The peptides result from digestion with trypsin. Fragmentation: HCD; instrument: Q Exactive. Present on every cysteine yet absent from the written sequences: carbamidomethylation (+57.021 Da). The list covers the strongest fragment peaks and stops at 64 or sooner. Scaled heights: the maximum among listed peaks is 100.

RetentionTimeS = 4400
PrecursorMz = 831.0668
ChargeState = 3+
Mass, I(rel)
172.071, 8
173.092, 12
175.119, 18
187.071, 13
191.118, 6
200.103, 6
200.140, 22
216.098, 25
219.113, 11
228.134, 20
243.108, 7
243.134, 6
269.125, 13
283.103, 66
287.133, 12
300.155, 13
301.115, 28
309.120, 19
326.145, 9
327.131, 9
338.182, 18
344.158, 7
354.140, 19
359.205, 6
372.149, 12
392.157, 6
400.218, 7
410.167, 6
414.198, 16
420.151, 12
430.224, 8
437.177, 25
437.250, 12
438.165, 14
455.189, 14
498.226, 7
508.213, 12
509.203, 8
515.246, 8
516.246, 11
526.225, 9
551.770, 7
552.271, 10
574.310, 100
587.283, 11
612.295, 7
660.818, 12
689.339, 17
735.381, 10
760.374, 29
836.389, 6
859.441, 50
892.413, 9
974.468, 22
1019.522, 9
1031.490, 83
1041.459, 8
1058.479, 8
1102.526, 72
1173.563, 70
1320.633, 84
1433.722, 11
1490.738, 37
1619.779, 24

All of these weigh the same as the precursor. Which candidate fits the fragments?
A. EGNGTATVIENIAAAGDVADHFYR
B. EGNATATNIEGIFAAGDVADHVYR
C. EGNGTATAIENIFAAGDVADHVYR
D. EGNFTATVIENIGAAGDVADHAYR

B
Match counts for b and y ions: 5 for A, 24 for B, 21 for C and 4 for D.

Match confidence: very strong, 99%
Interpreted peaks:
  172.07 internal GN
  173.09 internal AT
  175.12 y1
  187.07 b2
  191.12 internal FA-28
  200.10 internal AAG
  200.14 internal NI-28
  216.10 internal TN
  219.11 internal FA
  228.13 internal NI
  243.11 internal GNA
  243.13 internal IE
  269.13 internal NAT-18
  283.10 b3-18
  287.13 internal NAT
  300.16 internal IEG
  301.12 b3
  338.18 y2
  344.16 a4
  354.14 b4-18
  372.15 b4
  400.22 internal ATNI
  414.20 internal NIEG
  430.22 y7^2+
  437.25 y3
  455.19 b5-18
  516.25 y9^2+
  526.23 b6-18
  551.77 y10^2+
  574.31 y4
  587.28 y11^2+
  660.82 y12^2+
  689.34 y5
  760.37 y6
  859.44 y7
  974.47 y8
  1031.49 y9
  1058.48 b11
  1102.53 y10
  1173.56 y11
  1320.63 y12
  1433.72 y13
  1490.74 y14
  1619.78 y15